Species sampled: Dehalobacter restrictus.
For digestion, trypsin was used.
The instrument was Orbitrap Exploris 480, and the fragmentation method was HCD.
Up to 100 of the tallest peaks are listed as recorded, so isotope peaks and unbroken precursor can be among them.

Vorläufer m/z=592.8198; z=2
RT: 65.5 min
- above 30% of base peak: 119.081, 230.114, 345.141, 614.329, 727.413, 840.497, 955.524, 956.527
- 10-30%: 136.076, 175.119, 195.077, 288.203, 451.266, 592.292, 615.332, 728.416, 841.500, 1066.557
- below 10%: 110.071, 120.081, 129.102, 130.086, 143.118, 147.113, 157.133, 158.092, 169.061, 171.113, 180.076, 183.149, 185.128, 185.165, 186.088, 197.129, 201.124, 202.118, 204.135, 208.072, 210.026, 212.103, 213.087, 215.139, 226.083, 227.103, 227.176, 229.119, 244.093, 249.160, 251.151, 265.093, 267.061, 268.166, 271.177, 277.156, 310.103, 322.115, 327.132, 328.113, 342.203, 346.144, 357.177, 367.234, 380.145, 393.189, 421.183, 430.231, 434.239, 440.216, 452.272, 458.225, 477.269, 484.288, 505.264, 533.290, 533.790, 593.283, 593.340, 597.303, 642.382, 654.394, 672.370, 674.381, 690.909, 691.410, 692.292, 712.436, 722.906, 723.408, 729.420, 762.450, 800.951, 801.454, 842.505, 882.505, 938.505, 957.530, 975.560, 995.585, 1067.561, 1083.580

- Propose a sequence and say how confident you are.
  TQDLLYYLR - 0.99

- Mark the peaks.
  y7 at 955.524, y4 at 614.329, y5 at 727.413, y7 M+1 at 956.527, y6 at 840.497, b3 at 345.141, b2 at 230.114, Y immonium at 136.076, y1 at 175.119, y5 M+1 at 728.416, y3 at 451.266, y4 M+1 at 615.332, y6 M+1 at 841.500, y2 at 288.203, y8-17 at 1066.557, y7 M+2 at 957.530, y3-17 at 434.239, b2-18 at 212.103, b3-18 at 327.132, b3-17 at 328.113, int(DL) at 229.119, int(DLL) at 342.203, y2-17 at 271.177, y8-18^2 at 533.290, int(QD) at 244.093, y8-17 M+1 at 1067.561, int(DL-28) at 201.124, b4-18 at 440.216, int(LY) at 277.156, int(LY-28) at 249.160, b3 M+1 at 346.144, int(DLLY) at 505.264, b4 at 458.225, a2 at 202.118, y4-17 at 597.303, y1-17 at 158.092, y8-18^2 M+1 at 533.790, y6 M+2 at 842.505, y3 M+1 at 452.272, a4 at 430.231, y8 at 1083.580, int(QDL) at 357.177, y5 M+2 at 729.420, b2-17 at 213.087, int(LL) at 227.176, y7-17 at 938.505